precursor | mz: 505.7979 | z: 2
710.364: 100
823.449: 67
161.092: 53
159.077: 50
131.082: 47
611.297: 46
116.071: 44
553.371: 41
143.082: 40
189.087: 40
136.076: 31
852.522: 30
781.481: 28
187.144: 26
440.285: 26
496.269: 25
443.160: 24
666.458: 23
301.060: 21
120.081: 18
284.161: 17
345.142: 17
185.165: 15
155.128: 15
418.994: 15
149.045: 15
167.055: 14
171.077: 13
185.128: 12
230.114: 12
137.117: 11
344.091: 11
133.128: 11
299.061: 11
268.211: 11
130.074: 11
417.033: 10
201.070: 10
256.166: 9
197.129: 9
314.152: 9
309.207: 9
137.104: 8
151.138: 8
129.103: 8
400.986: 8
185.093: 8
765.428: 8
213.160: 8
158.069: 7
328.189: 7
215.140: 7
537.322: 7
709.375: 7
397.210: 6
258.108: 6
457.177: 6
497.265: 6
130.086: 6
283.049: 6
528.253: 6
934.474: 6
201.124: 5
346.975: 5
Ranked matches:
1) SAADIIALAR[Label:13C(6)15N(4)], probability 99%
PTMs: a heavy SILAC label on R10
Chemical formula: C37[13C]6H77N9[15N]4O14
Theoretical neutral mass: 1009.5796 Da
Precursor error: +1.7 ppm
Bonds covered: 7 of 9
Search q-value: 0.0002
From protein: Dihydropyrimidinase-related protein 1 (CRMP1, Q14194)
Measured neutral mass: 1009.581 Da
Peak assignments: 131.082 is a2; 159.077 is b2; 185.128 is y1; 230.114 is b3; 256.166 is y2; 258.108 is AAD internal; 345.142 is b4; 440.285 is y4; 553.371 is y5; 666.458 is y6; 781.481 is y7; 852.522 is y8

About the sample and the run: Sample organism: Homo sapiens. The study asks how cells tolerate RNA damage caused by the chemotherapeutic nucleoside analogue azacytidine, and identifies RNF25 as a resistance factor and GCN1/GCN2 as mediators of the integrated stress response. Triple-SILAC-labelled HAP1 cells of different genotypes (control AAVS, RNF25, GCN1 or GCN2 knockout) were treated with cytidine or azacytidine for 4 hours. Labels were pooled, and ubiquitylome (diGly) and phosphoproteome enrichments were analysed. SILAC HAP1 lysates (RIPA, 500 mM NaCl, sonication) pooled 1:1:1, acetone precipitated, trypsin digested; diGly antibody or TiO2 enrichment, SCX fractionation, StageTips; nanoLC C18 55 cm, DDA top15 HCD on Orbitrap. Recorded for this sample: strain: HAP1; material: cells; dose: 5 µM; time: 4 hours; extract: diGly (ubiquitin remnant) peptide enrichment. The digest was prepared with trypsin. Acquisition details: instrument Q Exactive Plus, fragmentation HCD.